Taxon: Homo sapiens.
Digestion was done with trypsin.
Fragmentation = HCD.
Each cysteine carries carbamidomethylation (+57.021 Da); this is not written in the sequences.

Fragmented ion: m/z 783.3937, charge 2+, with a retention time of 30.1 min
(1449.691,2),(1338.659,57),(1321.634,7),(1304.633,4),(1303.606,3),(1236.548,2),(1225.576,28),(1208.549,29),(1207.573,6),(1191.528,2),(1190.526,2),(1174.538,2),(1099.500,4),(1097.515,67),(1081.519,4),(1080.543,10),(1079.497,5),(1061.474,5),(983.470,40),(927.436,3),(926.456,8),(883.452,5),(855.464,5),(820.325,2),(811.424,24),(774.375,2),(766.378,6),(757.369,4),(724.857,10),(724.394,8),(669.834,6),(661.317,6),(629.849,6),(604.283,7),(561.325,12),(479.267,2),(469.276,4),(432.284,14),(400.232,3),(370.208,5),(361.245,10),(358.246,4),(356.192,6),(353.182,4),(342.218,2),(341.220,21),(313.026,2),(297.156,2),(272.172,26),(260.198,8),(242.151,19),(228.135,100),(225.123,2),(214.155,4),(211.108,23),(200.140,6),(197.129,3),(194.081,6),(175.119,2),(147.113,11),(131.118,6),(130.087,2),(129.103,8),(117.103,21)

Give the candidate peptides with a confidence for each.
VQLQNGDSYEATIK, 99%

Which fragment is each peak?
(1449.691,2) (y_13-NH3+),(1338.659,57) (y_12+),(1321.634,7) (y_12-NH3+),(1304.633,4) (none),(1303.606,3) (none),(1236.548,2) (none),(1225.576,28) (y_11+),(1208.549,29) (y_11-NH3+),(1207.573,6) (y_11-H2O+),(1191.528,2) (none),(1190.526,2) (none),(1174.538,2) (none),(1099.500,4) (none),(1097.515,67) (y_10+),(1081.519,4) (none),(1080.543,10) (none),(1079.497,5) (y_10-H2O+),(1061.474,5) (none),(983.470,40) (y_9+),(927.436,3) (none),(926.456,8) (y_8+),(883.452,5) (none),(855.464,5) (none),(820.325,2) (none),(811.424,24) (y_7+),(774.375,2) (none),(766.378,6) (none),(757.369,4) (none),(724.857,10) (y_13-H2O++),(724.394,8) (y_6+),(669.834,6) (y_12++),(661.317,6) (y_12-NH3++),(629.849,6) (none),(604.283,7) (y_11-H2O++),(561.325,12) (y_5+),(479.267,2) (none),(469.276,4) (b_4+),(432.284,14) (y_4+),(400.232,3) (none),(370.208,5) (internal QLQ),(361.245,10) (y_3+),(358.246,4) (none),(356.192,6) (internal LQN),(353.182,4) (none),(342.218,2) (none),(341.220,21) (b_3+),(313.026,2) (none),(297.156,2) (none),(272.172,26) (none),(260.198,8) (y_2+),(242.151,19) (internal QL),(228.135,100) (b_2+),(225.123,2) (none),(214.155,4) (internal QL-CO),(211.108,23) (b_2-NH3+),(200.140,6) (a_2+),(197.129,3) (none),(194.081,6) (none),(175.119,2) (none),(147.113,11) (y_1+),(131.118,6) (none),(130.087,2) (y_1-NH3+),(129.103,8) (y_1-H2O+),(117.103,21) (none)

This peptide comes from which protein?
Serine protease HTRA3 (HTRA3, P83110), residues 207 to 220.